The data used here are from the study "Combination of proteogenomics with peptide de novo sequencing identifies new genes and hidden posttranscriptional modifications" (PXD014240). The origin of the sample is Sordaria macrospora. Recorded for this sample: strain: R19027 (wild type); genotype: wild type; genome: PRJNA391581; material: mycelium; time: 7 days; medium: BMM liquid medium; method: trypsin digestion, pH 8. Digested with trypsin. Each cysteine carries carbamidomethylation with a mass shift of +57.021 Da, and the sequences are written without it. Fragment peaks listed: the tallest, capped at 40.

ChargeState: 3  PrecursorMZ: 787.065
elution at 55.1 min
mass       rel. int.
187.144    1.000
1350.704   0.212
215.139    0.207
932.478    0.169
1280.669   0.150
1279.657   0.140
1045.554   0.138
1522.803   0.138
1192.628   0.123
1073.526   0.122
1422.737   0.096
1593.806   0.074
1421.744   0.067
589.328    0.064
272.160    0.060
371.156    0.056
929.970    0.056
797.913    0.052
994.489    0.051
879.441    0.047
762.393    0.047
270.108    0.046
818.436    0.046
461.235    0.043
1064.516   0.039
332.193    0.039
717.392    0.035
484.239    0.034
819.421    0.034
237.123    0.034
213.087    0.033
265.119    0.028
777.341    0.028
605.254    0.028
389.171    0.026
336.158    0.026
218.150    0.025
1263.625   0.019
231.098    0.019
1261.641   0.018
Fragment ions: [(218.150, "y2"), (332.193, "y3"), (461.235, "y4"), (589.328, "y5"), (717.392, "y6"), (818.436, "y7"), (932.478, "y8"), (1045.554, "y9"), (1192.628, "y10"), (1279.657, "y11"), (1350.704, "y12"), (1421.744, "y13"), (1522.803, "y14"), (1593.806, "y15"), (215.139, "b2"), (272.160, "b3"), (1261.641, "y11-18"), (1064.516, "y20-17^2"), (484.239, "b5-18"), (187.144, "a2"), (213.087, "int. TE-18"), (231.098, "int. TE"), (237.123, "int. TY-28"), (265.119, "int. TY"), (336.158, "int. TYA"), (1280.669, "y11+i"), (1422.737, "y13+i")]
First choice: TLGTETYATAASFLNTQKENAK [0.99]
Calculated monoisotopic mass: 2358.1703 Da; Matched intensity: 83%; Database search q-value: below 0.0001; From protein: CAP20 protein (SMACR_08248, A0A8S8ZSI2); Protein positions: 161-182; Taxon: Sordaria macrospora; Observed mass: 2358.173 Da; Order taken from the database: T1-L2, T4-Y7, A21-K22